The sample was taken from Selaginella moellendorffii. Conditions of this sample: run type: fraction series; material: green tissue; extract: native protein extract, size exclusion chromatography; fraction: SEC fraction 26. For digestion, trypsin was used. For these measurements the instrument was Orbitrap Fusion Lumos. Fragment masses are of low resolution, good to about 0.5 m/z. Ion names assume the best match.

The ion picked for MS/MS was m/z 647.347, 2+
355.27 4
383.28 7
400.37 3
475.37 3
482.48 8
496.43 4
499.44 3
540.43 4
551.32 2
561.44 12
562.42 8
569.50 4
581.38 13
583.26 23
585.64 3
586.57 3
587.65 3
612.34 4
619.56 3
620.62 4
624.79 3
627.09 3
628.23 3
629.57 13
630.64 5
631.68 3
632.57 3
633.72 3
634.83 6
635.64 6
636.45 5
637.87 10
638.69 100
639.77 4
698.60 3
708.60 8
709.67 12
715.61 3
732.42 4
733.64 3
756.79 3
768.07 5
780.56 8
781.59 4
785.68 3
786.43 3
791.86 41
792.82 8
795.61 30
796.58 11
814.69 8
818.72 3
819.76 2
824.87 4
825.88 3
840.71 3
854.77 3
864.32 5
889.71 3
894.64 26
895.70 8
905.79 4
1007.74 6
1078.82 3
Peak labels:
383.28	b(4)-NH3
400.37	b(4)
482.48	b(5)-NH3
499.44	b(5)
561.44	y(4)
569.50	b(6)-NH3
638.69	parent-H2O^2+
708.60	y(5)
715.61	b(7)-H2O
795.61	y(6)
796.58	y(6) M+1
894.64	y(7)
895.70	y(7) M+1
1007.74	y(8)
1078.82	y(9)
Interpretation: QSAIVSFPW(diox)VK - 85%
PTMs: dioxidation on W9
Monoisotopic mass: 1292.6765 Da
Matched intensity: 45%
Bond coverage: 6 of 10
Residues whose order the peaks leave open: Q1-S2, P8-K11